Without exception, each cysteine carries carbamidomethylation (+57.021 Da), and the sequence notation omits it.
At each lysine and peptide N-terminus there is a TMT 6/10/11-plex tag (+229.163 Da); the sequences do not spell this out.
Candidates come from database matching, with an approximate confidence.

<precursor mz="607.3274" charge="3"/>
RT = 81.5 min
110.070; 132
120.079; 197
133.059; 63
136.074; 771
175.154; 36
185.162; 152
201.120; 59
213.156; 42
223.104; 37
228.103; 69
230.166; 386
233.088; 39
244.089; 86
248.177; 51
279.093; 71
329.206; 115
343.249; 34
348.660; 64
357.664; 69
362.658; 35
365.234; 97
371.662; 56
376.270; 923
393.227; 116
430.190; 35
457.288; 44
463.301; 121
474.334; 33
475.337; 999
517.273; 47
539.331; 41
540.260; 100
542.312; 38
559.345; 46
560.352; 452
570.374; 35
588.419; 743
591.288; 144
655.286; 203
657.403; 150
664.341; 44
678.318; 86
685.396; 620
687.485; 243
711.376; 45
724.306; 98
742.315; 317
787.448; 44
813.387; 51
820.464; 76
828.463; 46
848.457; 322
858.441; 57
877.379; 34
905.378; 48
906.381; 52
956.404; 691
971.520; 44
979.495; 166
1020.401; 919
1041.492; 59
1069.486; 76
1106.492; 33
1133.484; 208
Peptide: YM(ox)DSYDIVLVK
Estimated probability: 99%
PTMs: oxidation on M2
Chemical formula: C78[13C]8H136N14[15N]2O24S
Theoretical neutral mass: 1818.9843 Da
Error: -13.1 ppm
Intensity explained: 66%
Bonds covered: 10 of 10
Precursor neutral mass: 1818.960 Da
Order not shown by the fragments: none
Peaks accounted for: 136.074 imm Y; 185.162 int(IV-CO); 213.156 int(IV); 230.166 whole tag; 279.093 int(YD); 365.234 a1; 376.270 y1; 393.227 b1; 475.337 y2; 540.260 b2; 588.419 y3; 591.288 b3-CH4SO; 655.286 b3; 678.318 b4-CH4SO; 687.485 y4; 724.306 b4-H2O; 742.315 b4; 877.379 a5; 905.378 b5; 906.381 b5 iso1; 956.404 b6-CH4SO; 1020.401 b6; 1069.486 b7-CH4SO; 1133.484 b7

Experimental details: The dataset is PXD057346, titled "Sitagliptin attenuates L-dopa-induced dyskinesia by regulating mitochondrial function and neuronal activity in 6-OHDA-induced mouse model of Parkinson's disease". Sample origin: Mus musculus. Conditions of this sample: run type: fraction series; material: striatum; mixed conditions: vehicle + L-dopa and sitagliptin + L-dopa; fraction: fraction 05. Proteins were proteolysed with trypsin. For these measurements the instrument was Orbitrap Exploris 240 and fragmentation was done by HCD.